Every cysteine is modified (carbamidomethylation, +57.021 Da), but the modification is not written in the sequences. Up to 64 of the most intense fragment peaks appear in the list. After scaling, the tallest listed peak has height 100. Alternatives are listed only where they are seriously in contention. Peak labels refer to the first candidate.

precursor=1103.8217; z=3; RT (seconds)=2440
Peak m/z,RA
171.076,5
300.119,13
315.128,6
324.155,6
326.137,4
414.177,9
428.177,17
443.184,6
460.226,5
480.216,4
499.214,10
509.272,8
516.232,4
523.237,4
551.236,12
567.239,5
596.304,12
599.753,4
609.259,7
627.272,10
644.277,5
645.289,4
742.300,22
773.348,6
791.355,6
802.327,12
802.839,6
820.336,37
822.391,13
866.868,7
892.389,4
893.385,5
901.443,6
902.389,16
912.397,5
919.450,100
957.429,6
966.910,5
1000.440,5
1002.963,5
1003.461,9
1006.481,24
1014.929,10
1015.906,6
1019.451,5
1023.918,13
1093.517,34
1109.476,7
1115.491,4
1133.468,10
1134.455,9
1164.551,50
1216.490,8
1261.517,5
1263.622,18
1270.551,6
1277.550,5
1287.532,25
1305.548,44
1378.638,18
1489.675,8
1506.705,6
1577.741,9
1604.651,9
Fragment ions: 509.27 y4+, 596.30 y5+ +S, 822.39 y7+ +PE, 919.45 y8+ +P, 460.23 y8++, 1006.48 y9+ +S, 1093.52 y10+ +S, 1164.55 y11+ +A, 1263.62 y12+ +V, 1378.64 y13+ +D, 1506.71 y14+ +Q, 1577.74 y15+ +A, 1002.96 y19++, 414.18 b3+ +EFH, 551.24 b4+ +H, 820.34 b7+ +GPD, 1133.47 b10+ +PTD, 567.24 b10++, 1305.55 b12+ +TA, 1604.65 b15+ +P(ox)GE, 802.84 b15++, 866.87 b16++ +Q, 902.39 b17++ +A, 1023.92 b19++ +QD, 901.44 y8-H2O+, 1489.68 y14-NH3+, 802.33 b7-H2O+, 1000.44 b9-H2O+, 1216.49 b11-H2O+, 1287.53 b12-H2O+, 644.28 b12-H2O++, 893.39 b17-H2O++, 1014.93 b19-H2O++, 523.24 a4+, 1277.55 a12+, 171.08 P(ox)G internal, 300.12 P(ox)GE internal, 315.13 GEQ internal, 324.16 PPE internal, 428.18 P(ox)GEQ internal, 499.21 P(ox)GEQA internal, 627.27 P(ox)GEQAQ internal, 645.29 PPESSF internal, 1003.46 y19++ isotope
Peptide candidates: {"EFHHGPDPTDTAP(ox)GEQAQDVASSPPESSFQK": "moderate"}

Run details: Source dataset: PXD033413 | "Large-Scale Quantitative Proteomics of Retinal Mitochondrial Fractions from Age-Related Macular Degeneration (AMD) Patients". The sample under study is from Homo sapiens. Sample details: material: retinal pigment epithelium, organelle-enriched fraction; clinical group: no AMD (Minnesota Grading System stage 1). Digestion enzyme: trypsin. MS used: Orbitrap Fusion Lumos.